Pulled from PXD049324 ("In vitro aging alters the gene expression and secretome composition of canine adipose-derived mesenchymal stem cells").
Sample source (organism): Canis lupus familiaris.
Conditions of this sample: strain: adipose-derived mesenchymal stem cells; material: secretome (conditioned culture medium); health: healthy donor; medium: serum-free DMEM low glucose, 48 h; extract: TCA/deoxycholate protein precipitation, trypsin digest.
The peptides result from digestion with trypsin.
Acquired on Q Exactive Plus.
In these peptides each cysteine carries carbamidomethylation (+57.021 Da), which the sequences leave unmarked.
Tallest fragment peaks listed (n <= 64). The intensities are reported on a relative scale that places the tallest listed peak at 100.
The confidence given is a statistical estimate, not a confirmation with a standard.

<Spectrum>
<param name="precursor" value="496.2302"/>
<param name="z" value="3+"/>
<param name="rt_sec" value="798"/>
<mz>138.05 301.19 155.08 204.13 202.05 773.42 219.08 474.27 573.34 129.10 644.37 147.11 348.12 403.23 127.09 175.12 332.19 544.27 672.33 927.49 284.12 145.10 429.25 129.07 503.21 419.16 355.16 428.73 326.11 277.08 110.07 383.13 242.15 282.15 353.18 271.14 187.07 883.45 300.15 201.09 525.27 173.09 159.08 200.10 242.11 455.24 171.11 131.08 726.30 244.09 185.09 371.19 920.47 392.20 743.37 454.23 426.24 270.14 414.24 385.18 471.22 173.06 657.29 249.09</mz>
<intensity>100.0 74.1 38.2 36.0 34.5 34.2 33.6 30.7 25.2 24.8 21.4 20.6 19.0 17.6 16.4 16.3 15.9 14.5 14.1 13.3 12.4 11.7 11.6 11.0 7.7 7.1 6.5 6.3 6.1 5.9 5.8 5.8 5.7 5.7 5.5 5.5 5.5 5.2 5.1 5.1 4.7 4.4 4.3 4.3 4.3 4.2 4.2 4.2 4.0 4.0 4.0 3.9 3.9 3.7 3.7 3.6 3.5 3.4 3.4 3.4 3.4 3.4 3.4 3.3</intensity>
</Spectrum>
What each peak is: -
Proposed peptide: no confident match
Precursor neutral mass: 1485.669 Da